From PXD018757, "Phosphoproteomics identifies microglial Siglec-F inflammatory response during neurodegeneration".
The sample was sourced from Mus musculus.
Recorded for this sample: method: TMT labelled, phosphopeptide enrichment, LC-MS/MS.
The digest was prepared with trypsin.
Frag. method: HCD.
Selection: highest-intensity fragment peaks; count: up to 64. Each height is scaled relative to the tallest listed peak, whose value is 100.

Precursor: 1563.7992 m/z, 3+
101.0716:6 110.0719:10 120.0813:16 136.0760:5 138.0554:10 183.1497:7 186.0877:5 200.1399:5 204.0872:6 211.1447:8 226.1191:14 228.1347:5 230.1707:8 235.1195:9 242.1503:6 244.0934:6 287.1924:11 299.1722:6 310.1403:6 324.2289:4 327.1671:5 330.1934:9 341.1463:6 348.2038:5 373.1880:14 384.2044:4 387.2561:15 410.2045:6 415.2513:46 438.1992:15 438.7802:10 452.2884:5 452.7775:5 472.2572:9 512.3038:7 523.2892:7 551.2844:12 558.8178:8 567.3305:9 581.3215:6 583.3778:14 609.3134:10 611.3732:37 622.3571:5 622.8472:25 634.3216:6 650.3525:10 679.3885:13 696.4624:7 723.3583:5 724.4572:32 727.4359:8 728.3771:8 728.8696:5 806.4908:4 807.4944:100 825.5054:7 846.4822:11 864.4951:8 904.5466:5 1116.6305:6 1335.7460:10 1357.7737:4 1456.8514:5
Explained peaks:
- y7, 727.4359
- y8 +H, 864.4951
- y12, 1335.7460
- b1 +(tmt)-G, 287.1924
- b2 +Q, 415.2513
- b3 +P, 512.3038
- b4 +V, 611.3732
- b5 +L, 724.4572
- y8-H2O, 846.4822
- b6-H3PO4, 807.4944
- b7-H3PO4, 904.5466
- b9-H3PO4, 1116.6305
- b11-H3PO4, 1357.7737
- b12-H3PO4, 1456.8514
- a2, 387.2561
- a4, 583.3778
- a5, 696.4624
- internal-PI-CO, 183.1497
- internal-AN, 186.0877
- internal-NI-CO, 200.1399
- internal-PI, 211.1447
- internal-QP, 226.1191
- internal-NI, 228.1347
- internal-HP, 235.1195
- internal-QL, 242.1503
- internal-DQ, 244.0934
- internal-IAN, 299.1722
- internal-PPD, 310.1403
- internal-PIL, 324.2289
- internal-PDQ, 341.1463
- internal-HPI, 348.2038
- internal-PQF, 373.1880
- internal-FVH, 384.2044
- internal-PPDQ, 438.1992
- internal-PILQ, 452.2884
- internal-PQFV, 472.2572
- internal-PPDQL, 551.2844
- internal-PQFVH, 609.3134
- internal-PPDQLV, 650.3525
- imm. Q, 101.0716
- imm. H, 110.0719
- imm. F, 120.0813
- imm. Y, 136.0760
- tag ion, 230.1707
Assignment: (tmt)-GQPVLT(ph)PPDQLVIANIDQSDFEGFSYVNPQFVHPILQSAV, fairly confident
Chemical formula: C209[13C]4H324N50[15N]O66P
Calculated mass: 4688.3407 Da
Error: +7.5 ppm
Explained intensity: 77%
Bonds covered: 8 of 39
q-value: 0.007
Species: Mus musculus
Residues the ladder does not order: T6-N28, P29-V32, P34-V40